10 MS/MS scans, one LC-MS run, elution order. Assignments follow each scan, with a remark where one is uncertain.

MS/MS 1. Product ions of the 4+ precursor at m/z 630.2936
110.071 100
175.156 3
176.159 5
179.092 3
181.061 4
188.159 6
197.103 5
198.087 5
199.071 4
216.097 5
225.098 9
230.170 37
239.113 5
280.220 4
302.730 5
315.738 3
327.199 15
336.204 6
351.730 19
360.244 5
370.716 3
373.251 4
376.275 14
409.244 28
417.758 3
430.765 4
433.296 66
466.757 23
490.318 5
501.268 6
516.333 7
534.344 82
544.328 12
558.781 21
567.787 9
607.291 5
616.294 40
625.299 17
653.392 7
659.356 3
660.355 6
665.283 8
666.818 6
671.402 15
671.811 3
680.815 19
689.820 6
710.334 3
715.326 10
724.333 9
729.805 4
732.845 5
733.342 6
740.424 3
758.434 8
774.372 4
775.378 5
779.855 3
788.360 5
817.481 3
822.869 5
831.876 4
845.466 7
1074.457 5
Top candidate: [TMT6plex]-K[TMT6plex]DDDS[Phospho]DDESQSSHTGK[TMT6plex]
How sure: 0.99
Mods: a TMT 6/10/11-plex tag on the N-terminus, a TMT 6/10/11-plex tag on K1, phosphorylation on S5 and a TMT 6/10/11-plex tag on K16
Molecular formula: C90[13C]12H164N24[15N]3O44P
Precursor error: -0.9 ppm
Source protein: E3 UFM1-protein ligase 1 (UFL1, O94874)
Protein's organism: Homo sapiens
Ion assignments:
imm H	110.07
internal SH-CO	197.10
internal SQ-H2O	198.09
internal SQ	216.10
internal SH	225.10
tag ion	230.17
internal HT	239.11
y4-H2O(2+)	327.20
y4(2+)	336.20
b2(2+)	351.73
y5-H2O(2+)	370.72
y1	376.28
b3(2+)	409.24
y2	433.30
b4(2+)	466.76
b5-H3PO4(2+)	501.27
y3-H2O	516.33
y3	534.34
b6-H3PO4(2+)	558.78
b7-H3PO4(2+)	616.29
y4-H2O	653.39
b7(2+)	665.28
y4	671.40
b8-H3PO4(2+)	680.82
y11(2+)	710.33
b9-H3PO4(2+)	724.33
b8(2+)	729.81
y5-H2O	740.42
y5	758.43
b10-H3PO4(2+)	788.36
b3	817.48
b11-H3PO4(2+)	831.88
y6	845.47

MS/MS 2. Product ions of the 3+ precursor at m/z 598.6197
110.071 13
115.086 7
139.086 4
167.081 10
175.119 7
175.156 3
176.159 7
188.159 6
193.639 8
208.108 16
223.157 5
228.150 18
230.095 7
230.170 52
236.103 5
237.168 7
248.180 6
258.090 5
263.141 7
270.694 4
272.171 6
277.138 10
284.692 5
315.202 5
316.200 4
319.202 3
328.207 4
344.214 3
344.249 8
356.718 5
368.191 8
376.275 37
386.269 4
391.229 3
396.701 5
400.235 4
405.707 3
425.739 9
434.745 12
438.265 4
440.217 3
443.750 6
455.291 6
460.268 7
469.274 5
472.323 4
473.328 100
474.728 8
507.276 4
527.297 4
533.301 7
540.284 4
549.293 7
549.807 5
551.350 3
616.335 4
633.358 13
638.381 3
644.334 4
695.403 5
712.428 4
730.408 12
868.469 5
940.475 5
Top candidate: [TMT6plex]-RS[Phospho]LSGSS[Phospho]PC[Carbamidomethyl]PK[TMT6plex]
How sure: 0.55
Also possible: [TMT6plex]-RS[Phospho]LSGS[Phospho]SPC[Carbamidomethyl]PK[TMT6plex] [0.45]
Source protein: Serine/arginine repetitive matrix protein 2 (SRRM2, Q9UQ35)
Protein's organism: Homo sapiens
Ion assignments for the leading candidate:
b1(2+)	193.64
b2-H3PO4(2+)	228.15
internal PC[Carbamidomethyl]-CO	230.10
tag ion	230.17
y2(2+)	237.17
internal PC[Carbamidomethyl]	258.09
b2(2+)	277.14
b3-H3PO4(2+)	284.69
b4-H3PO4(2+)	328.21
b5-H3PO4(2+)	356.72
b4-H2O(2+)	368.19
y1	376.28
b1	386.27
b5-H2O(2+)	396.70
b6-H3PO4(2+)	400.24
b5(2+)	405.71
b6-H2O(2+)	440.22
b2-H3PO4	455.29
y2	473.33
y3-NH3	616.34
y3	633.36
b5-H3PO4	712.43
y4	730.41

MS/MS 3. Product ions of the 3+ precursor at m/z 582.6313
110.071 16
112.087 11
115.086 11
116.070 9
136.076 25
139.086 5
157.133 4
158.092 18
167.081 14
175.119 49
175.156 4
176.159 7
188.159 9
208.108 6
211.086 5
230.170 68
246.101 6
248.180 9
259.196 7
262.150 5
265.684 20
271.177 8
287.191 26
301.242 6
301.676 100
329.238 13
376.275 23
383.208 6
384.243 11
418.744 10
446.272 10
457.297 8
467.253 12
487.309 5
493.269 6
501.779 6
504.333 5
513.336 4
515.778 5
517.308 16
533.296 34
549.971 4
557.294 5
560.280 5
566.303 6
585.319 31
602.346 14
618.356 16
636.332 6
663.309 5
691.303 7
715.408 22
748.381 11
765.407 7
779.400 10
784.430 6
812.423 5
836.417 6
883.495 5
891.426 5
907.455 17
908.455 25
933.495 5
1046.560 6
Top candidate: [TMT6plex]-RTDYVS[Phospho]PTASALR
How sure: 0.99
Mods: a TMT 6/10/11-plex tag on the N-terminus and phosphorylation on S6
Molecular formula: C69[13C]4H122N20[15N]O26P
Precursor error: +0.5 ppm
Source protein: Uncharacterized protein KIAA1671 (KIAA1671, Q9BY89)
Protein's organism: Homo sapiens
Ion assignments:
imm R-NH3	112.09
imm Y	136.08
y1-NH3	158.09
y1	175.12
tag ion	230.17
y2-NH3	271.18
b3(2+)	301.68
b4(2+)	383.21
y4	446.27
b6-H3PO4(2+)	467.25
b7-H3PO4(2+)	515.78
y5	517.31
prec-H3PO4(3+)	549.97
b8-H3PO4(2+)	566.30
b3-NH3	585.32
b3	602.35
y6	618.36
y7	715.41
b4-NH3	748.38
b4	765.41
y8-H3PO4	784.43
y9-H3PO4	883.50
b6-H3PO4	933.50
y10-H3PO4	1046.56

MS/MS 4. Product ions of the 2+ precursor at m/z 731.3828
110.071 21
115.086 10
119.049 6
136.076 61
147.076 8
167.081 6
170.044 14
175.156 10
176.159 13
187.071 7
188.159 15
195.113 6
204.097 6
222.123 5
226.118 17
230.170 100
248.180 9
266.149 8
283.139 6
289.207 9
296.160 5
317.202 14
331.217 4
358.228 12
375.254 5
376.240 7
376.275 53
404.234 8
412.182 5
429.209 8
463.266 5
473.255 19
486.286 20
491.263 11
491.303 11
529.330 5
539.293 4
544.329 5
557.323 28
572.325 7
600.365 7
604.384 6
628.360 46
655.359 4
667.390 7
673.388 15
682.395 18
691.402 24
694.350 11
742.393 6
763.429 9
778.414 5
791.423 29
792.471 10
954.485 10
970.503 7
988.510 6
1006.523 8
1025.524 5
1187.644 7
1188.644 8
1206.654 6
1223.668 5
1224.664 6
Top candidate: [TMT6plex]-SSS[Phospho]VTSIDK[TMT6plex]
How sure: 0.75
Also possible: [TMT6plex]-SSSVTS[Phospho]IDK[TMT6plex] [0.10]; [TMT6plex]-SSSVT[Phospho]SIDK[TMT6plex] [0.10]
Source protein: Syntaxin-binding protein 5 (STXBP5, Q5T5C0)
Protein's organism: Homo sapiens
Ion assignments for the leading candidate:
tag ion	230.17
a1	289.21
b1	317.20
a2	376.24
y1	376.28
b2	404.23
b3-H3PO4	473.26
y2	491.30
b4-H3PO4	572.33
y3	604.38
prec-H3PO4(2+)	682.40
y5	792.47
b8-H3PO4	988.51

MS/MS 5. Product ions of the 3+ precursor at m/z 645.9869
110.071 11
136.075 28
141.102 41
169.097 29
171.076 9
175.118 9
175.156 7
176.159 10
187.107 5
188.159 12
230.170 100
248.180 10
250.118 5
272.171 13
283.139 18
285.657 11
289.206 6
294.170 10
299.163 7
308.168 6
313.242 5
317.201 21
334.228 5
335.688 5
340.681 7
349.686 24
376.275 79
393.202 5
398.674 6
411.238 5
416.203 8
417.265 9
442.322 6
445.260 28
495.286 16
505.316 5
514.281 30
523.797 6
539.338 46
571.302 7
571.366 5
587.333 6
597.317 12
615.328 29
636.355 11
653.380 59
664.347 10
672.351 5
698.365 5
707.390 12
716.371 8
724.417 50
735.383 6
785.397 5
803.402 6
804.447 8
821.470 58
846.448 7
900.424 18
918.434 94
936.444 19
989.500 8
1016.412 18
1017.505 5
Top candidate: [TMT6plex]-SQS[Phospho]TTSDVPANYK[TMT6plex]
How sure: 0.85
Also possible: [TMT6plex]-SQST[Phospho]TSDVPANYK[TMT6plex] [0.10]
Mods: a TMT 6/10/11-plex tag on the N-terminus, phosphorylation on S3 and a TMT 6/10/11-plex tag on K13
Molecular formula: C74[13C]8H133N18[15N]2O31P
Precursor error: -0.2 ppm
Source protein: TBC1 domain family member 22B (TBC1D22B, Q9NU19)
Protein's organism: Homo sapiens
Ion assignments for the leading candidate:
imm Y	136.08
internal PA-CO	141.10
internal PA	169.10
tag ion	230.17
internal PAN	283.14
a1	289.21
b1	317.20
y1	376.28
y5(2+)	411.24
a2	417.27
b2	445.26
b3-H3PO4	514.28
y2	539.34
b4-H3PO4	615.33
y3-NH3	636.36
y3	653.38
y4-NH3	707.39
b5-H3PO4	716.37
y4	724.42
b6-H3PO4	803.40
y5-NH3	804.45
y5	821.47
b7-H3PO4	918.43
b7	1016.41
b8-H3PO4	1017.51

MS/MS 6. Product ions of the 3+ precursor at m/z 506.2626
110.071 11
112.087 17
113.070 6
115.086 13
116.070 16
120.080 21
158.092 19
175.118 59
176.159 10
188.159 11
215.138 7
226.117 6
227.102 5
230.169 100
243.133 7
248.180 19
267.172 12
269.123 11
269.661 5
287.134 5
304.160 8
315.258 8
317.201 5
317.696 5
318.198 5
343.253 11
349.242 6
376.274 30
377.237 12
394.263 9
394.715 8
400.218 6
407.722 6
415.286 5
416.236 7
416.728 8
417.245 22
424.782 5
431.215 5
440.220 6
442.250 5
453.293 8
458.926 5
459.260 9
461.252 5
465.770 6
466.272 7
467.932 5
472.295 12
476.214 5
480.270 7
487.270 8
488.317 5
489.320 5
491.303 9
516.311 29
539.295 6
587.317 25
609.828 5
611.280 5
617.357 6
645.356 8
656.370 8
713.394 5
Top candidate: [TMT6plex]-FRETS[Phospho]AVLER
How sure: 0.90
Also possible: [TMT6plex]-FRET[Phospho]SAVLER [0.10]
Mods: a TMT 6/10/11-plex tag on the N-terminus and phosphorylation on S5
Molecular formula: C60[13C]4H107N17[15N]O22P
Precursor error: +0.7 ppm
Source protein: Phosphatase and actin regulator 2 (PHACTR2, O75167)
Protein's organism: Homo sapiens
Ion assignments for the leading candidate:
imm R-NH3	112.09
imm F	120.08
y1-NH3	158.09
y1	175.12
tag ion	230.17
b2(2+)	267.17
y2-NH3	287.13
y2	304.16
a1	349.24
b1	377.24
y3-NH3	400.22
b5-H3PO4(2+)	416.73
y3	417.25
y4	516.31
b3-NH3	645.36
y6-H3PO4	656.37

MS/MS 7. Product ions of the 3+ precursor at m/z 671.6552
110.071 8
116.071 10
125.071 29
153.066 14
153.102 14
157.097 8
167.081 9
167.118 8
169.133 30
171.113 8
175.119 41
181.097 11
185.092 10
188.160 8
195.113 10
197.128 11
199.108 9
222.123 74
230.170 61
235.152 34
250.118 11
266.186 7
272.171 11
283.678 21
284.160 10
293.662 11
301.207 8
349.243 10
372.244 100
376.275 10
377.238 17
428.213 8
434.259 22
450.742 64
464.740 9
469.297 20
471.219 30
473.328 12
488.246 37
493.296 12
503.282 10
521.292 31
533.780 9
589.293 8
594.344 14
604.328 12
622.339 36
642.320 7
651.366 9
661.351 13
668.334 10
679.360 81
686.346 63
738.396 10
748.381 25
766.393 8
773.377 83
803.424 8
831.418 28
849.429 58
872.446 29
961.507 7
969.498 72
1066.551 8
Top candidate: [TMT6plex]-FGSTGST[Phospho]PPVSPTPSER
How sure: 0.95
Mods: a TMT 6/10/11-plex tag on the N-terminus and phosphorylation on T7
Molecular formula: C81[13C]4H135N21[15N]O32P
Precursor error: -0.9 ppm
Source protein: Myocardin-related transcription factor A (MRTFA, Q969V6)
Protein's organism: Homo sapiens
Ion assignments:
internal SP-CO	157.10
internal SP-H2O	167.08
internal PP-CO	167.12
internal PV-CO	169.13
internal PT-CO	171.11
y1	175.12
internal PT-H2O	181.10
internal SP	185.09
internal PP	195.11
internal PV	197.13
internal PT	199.11
tag ion	230.17
internal PVS	284.16
a1	349.24
b1	377.24
y8-NH3(2+)	428.21
b2	434.26
y4-NH3	471.22
y4	488.25
a3	493.30
b3-H2O	503.28
b3	521.29
y10(2+)	533.78
y5	589.29
a4	594.34
b4-H2O	604.33
b4	622.34
a5	651.37
b5-H2O	661.35
y6-H2O	668.33
b5	679.36
y6	686.35
a6	738.40
b6-H2O	748.38
b6	766.39
y7	773.38
b7-H3PO4	849.43
y8	872.45
y9	969.50
y10	1066.55

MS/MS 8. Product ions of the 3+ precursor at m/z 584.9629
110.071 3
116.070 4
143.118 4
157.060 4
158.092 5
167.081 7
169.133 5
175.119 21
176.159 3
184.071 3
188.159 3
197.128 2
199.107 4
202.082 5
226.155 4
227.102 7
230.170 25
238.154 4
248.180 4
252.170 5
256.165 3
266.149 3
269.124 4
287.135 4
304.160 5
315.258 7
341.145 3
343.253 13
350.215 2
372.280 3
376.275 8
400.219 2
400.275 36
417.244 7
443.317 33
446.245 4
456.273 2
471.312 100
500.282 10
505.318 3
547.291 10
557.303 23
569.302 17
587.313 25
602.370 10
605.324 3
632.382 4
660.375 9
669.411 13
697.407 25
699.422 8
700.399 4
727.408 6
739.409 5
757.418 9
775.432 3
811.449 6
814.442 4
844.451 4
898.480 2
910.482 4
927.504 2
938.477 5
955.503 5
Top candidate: [TMT6plex]-LGAPENSGIST[Phospho]LER
How sure: 0.75
Also possible: [TMT6plex]-LGAPENSGIS[Phospho]TLER [0.20]
Source protein: FERM, ARHGEF and pleckstrin domain-containing protein 1 (FARP1, Q9Y4F1)
Protein's organism: Homo sapiens
Ion assignments for the leading candidate:
y1-NH3	158.09
y1	175.12
internal NS-H2O	184.07
internal PE-CO	199.11
internal NS	202.08
internal PE	227.10
tag ion	230.17
y2-NH3	287.14
y2	304.16
a1	315.26
internal PEN	341.15
b1	343.25
a2	372.28
y3-NH3	400.22
b2	400.28
y3	417.24
a3	443.32
b3	471.31
y4-H3PO4	500.28
y5-H3PO4	587.31
a5	669.41
b5	697.41
y6-H3PO4	700.40
y7-H3PO4	757.42
b6	811.45
y8-H3PO4	844.45
b7	898.48
a8	927.50
b8-NH3	938.48
b8	955.50

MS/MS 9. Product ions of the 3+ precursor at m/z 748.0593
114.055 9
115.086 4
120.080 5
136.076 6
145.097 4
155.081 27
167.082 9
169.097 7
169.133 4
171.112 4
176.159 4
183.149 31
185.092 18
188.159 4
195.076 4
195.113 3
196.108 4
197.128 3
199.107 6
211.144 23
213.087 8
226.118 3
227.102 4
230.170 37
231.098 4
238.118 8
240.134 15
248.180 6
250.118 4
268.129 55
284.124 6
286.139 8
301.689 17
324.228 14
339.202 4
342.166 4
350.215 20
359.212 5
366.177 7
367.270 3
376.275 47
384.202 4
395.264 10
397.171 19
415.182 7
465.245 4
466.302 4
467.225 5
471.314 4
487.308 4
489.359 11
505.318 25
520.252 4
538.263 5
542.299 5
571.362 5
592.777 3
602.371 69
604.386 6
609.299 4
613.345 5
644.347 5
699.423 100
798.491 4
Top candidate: [Acetyl]-AATEPILAATGS[Phospho]PAAVPPEK[TMT6plex]
How sure: 0.80
Also possible: [Acetyl]-AATEPILAAT[Phospho]GSPAAVPPEK[TMT6plex] [0.10]
Source protein: SCAN domain-containing protein 1 (SCAND1, P57086)
Protein's organism: Homo sapiens
Ion assignments for the leading candidate:
b1	114.06
b2-H2O	167.08
internal PA	169.10
internal VP-CO	169.13
internal AV	171.11
internal PI-CO	183.15
b2	185.09
internal PP	195.11
internal VP	197.13
internal EP-CO	199.11
internal PI	211.14
internal TE-H2O	213.09
internal EP	227.10
tag ion	230.17
internal TE	231.10
internal PAA	240.13
b3-H2O	268.13
b3	286.14
y3(2+)	301.69
internal PIL	324.23
internal PAAV	339.20
y4(2+)	350.22
y1	376.28
internal PILA	395.26
b4-H2O	397.17
b4	415.18
internal PILAA	466.30
y2-H2O	487.31
y2	505.32
y3	602.37
y4	699.42
y5	798.49

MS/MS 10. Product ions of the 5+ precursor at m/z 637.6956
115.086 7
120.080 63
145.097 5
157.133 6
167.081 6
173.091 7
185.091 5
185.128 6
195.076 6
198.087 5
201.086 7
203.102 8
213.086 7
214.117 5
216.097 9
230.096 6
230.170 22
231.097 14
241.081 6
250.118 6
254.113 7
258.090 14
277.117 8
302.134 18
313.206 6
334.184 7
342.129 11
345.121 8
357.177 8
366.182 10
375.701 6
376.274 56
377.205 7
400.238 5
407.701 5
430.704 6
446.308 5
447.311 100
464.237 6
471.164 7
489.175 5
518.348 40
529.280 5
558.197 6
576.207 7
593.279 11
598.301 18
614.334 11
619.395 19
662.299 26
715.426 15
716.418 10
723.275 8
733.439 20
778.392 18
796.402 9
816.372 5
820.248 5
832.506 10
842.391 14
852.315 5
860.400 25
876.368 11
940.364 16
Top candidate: [TMT6plex]-M[Oxidation]SES[Phospho]PTPC[Carbamidomethyl]SGSSFEETEALVNTAAK[TMT6plex]
How sure: 0.90
Mods: a TMT 6/10/11-plex tag on the N-terminus, oxidation on M1, phosphorylation on S4, carbamidomethylation on C8 and a TMT 6/10/11-plex tag on K25
Molecular formula: C124[13C]8H213N30[15N]2O52PS2
Precursor error: +0.7 ppm
Source protein: Transforming acidic coiled-coil-containing protein 2 (TACC2, O95359)
Protein's organism: Homo sapiens
Ion assignments:
imm F	120.08
internal TA-CO	145.10
internal AL-CO	157.13
internal TA	173.09
internal AL	185.13
internal NT-H2O	198.09
internal EA	201.09
internal ET-CO	203.10
internal ET-H2O	213.09
internal VN	214.12
internal NT	216.10
internal PC[Carbamidomethyl]-CO	230.10
tag ion	230.17
internal ET	231.10
internal PC[Carbamidomethyl]	258.09
internal FE	277.12
internal TEA	302.13
internal PC[Carbamidomethyl]S	345.12
y1	376.27
b1	377.21
b2-CH4SO	400.24
y2	447.31
b2	464.24
internal PC[Carbamidomethyl]SGS	489.18
y3	518.35
b3-CH4SO	529.28
internal PC[Carbamidomethyl]SGSS	576.21
b3	593.28
y4	619.40
b4-H3PO4	662.30
y5-H2O	715.43
y5-NH3	716.42
y5	733.44
y6	832.51
b6-H3PO4	860.40
b6-H2O	940.36

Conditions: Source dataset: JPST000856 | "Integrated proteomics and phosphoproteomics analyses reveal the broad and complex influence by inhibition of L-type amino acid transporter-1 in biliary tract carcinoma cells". The sample was obtained from Homo sapiens. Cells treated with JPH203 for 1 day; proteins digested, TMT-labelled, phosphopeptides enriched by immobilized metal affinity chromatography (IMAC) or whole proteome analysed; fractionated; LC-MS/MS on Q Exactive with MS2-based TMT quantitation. Sample details: strain: KKU-100; material: biliary tract cancer cells; extract: IMAC phosphopeptide enrichment. Digestion enzyme: trypsin. Analysis was carried out on Q Exactive.